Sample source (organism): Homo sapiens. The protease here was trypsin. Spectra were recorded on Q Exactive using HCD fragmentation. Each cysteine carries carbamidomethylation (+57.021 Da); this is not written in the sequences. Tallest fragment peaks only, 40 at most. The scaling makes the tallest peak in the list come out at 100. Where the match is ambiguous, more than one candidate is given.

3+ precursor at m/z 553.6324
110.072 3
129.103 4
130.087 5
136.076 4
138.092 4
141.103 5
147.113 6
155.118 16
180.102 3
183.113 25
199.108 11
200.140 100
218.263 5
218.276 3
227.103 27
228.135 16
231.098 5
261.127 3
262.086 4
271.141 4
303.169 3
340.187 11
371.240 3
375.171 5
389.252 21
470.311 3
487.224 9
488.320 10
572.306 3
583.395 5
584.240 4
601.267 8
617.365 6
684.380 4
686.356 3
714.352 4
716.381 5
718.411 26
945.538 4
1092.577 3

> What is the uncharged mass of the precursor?
Mass (neutral) 1657.875 Da, computed as (m/z − 1.00728) × 3.

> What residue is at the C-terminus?
K = lysine.

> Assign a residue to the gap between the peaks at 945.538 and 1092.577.
A residue mass of 147.035, that of methionine (M) with oxidation, matches the observed gap of 147.039.

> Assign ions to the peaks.
y1 147.113
y2 389.252
y3 488.320
y4 617.365
y5 718.411
y7 945.538
y8 1092.577
y11²⁺ 716.381
b2 228.135
b6 714.352
y1-H2O 129.103
y1-NH3 130.087
y2-H2O 371.240
y3-H2O 470.311
y11-CH4SO²⁺ 684.380
a2 200.140
a6 686.356
int. PE-CO 199.108
int. PE 227.103
int. TE 231.098
int. IM(+15.99) 261.127
int. M(+15.99)N 262.086
int. LPE 340.187
int. IM(+15.99)N 375.171
int. PEIM(+15.99) 487.224
int. TEVK(+114.04) 572.306
int. PEIM(+15.99)N 601.267

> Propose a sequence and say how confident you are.
NLPEIM(+15.99)NITEVK(+114.04)K
Reliability: high
Alternatives: nothing close

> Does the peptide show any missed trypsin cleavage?
Zero.

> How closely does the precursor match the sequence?
By calculation the m/z is 553.6309, which means an error of +2.7 ppm.

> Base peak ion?
m/z 200.140 represents a2, namely the first 2 residues (NL), charge 1+, minus CO.

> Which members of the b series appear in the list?
b2 and b6.